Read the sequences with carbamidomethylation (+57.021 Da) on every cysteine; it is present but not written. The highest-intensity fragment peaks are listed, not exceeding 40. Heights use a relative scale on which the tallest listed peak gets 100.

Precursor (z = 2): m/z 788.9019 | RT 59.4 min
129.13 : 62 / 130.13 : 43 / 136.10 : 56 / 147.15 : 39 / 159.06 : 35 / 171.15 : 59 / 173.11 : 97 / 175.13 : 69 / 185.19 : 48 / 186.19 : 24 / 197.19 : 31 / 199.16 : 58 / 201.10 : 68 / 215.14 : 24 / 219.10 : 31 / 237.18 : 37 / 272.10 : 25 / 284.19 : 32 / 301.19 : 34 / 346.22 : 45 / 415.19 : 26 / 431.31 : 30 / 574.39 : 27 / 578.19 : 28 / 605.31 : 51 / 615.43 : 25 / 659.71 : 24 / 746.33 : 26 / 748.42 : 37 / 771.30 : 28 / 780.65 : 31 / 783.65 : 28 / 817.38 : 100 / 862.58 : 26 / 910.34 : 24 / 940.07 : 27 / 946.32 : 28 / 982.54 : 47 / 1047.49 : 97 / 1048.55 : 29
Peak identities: y8 = 817.38, y10 = 1047.49, y1 = 175.13, a2 = 171.15, b2 = 199.16, y6 = 605.31, b3 = 346.22, y10 isotope = 1048.55, y9 = 946.32
Best match: VVFAITEPDAGSNTR
Reliability: high, 99%
Modified residues: none
Calculated monoisotopic mass: 1575.7893 Da
Precursor mass error: -0.0 ppm
Matched intensity: 32%
Bond coverage: 7 of 14
Observed mass: 1575.789 Da
Residues whose order the peaks leave open: A4-I5, P8-D9, A10-T14

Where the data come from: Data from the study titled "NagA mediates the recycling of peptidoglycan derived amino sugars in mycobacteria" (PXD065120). Sample origin: Mycolicibacterium smegmatis. Experimental condition: material: whole cells; medium: Middlebrook 7H9; time: mid-exponential phase (OD600 0.8); genotype: nagA deletion mutant. Digestion: trypsin. The peptides were measured on Orbitrap Fusion. The fragment scans are low resolution (about ±0.5 m/z).